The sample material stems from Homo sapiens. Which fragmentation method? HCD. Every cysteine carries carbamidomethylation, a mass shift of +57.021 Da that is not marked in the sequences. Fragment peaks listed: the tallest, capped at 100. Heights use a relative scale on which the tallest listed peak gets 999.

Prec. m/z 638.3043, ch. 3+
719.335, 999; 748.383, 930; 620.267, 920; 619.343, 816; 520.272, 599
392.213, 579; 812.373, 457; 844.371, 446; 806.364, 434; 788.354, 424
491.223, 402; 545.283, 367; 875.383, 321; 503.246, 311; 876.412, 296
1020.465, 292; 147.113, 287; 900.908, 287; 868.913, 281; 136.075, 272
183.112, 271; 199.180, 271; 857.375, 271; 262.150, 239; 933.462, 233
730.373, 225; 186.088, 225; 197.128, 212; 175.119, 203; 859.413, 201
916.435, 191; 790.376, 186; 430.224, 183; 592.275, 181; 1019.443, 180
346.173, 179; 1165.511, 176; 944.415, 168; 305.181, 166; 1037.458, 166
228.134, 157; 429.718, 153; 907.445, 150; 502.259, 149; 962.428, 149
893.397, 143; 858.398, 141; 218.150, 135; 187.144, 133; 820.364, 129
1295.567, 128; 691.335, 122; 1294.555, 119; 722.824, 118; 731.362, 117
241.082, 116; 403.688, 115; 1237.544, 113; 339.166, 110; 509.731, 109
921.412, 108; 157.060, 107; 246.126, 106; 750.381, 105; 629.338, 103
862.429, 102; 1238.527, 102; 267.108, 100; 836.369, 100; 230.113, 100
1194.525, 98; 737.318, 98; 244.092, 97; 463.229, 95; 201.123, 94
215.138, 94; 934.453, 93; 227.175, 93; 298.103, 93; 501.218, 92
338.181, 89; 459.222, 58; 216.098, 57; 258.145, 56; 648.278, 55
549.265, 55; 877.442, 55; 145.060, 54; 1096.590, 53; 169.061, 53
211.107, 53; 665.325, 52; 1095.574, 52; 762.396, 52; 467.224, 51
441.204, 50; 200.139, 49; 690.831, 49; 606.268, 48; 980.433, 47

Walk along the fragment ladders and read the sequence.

Precursor record: m/z 638.3043 | charge 3+ | neutral mass 1911.891 Da.

y ladder (C-terminus first), start = water + proton (19.018):
y1 147.113: +128.095 = K
y2 218.150: +71.037 = A
y3 305.181: +87.031 = S
y4 392.213: +87.032 = S
y5 520.272: +128.059 = Q
y6 619.343: +99.071 = V
y7 748.383: +129.040 = E
y9 933.462: +185.079 = a gap that could be A + N, or G + Q
Delta mass, final y ion to intact peptide (MH+): 979.44 = an unresolved gap

b series, read from the N-terminus, starting from a proton (1.007):
b 491.223: +490.216 = an unresolved gap
b 620.267: +129.044 = E
b 719.335: +99.068 = V
b 806.364: +87.029 = S
b 893.397: +87.033 = S
b 980.433: +87.036 = S
b 1037.458: +57.025 = G
b 1165.511: +128.053 = Q
b 1294.555: +129.044 = E

Partial sequence: {490.216}EVSSSGQEVQSSAK.

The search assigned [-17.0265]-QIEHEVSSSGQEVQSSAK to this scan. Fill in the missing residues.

490.216: [-17.0265]-QIEH, 490.218 by calculation
Calculated mass 1911.881 Da; observed 1911.891 Da.

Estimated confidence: 0.99
Peak annotations:
145.060	int SG
147.113	y1
186.088	int GQ
197.128	a2
200.139	y2-H2O
201.123	y2-NH3
216.098	int QS
218.150	y2
228.134	int VQ
267.108	int EH
305.181	y3
392.213	y4
403.688	b7²⁺
429.718	y8-H2O²⁺
463.229	a4
491.223	b4
502.259	y5-H2O
503.246	y5-NH3
520.272	y5
592.275	a5
619.343	y6
620.267	b5
691.335	a6
719.335	b6
730.373	y7-H2O
731.362	y7-NH3
748.383	y7
788.354	b7-H2O
806.364	b7
836.369	y16-NH3²⁺
859.413	y8-NH3
875.383	b8-H2O
893.397	b8
916.435	y9-NH3
933.462	y9
962.428	b9-H2O
980.433	b9
1019.443	b10-H2O
1037.458	b10
1165.511	b11
1294.555	b12
1295.567	b12 M+1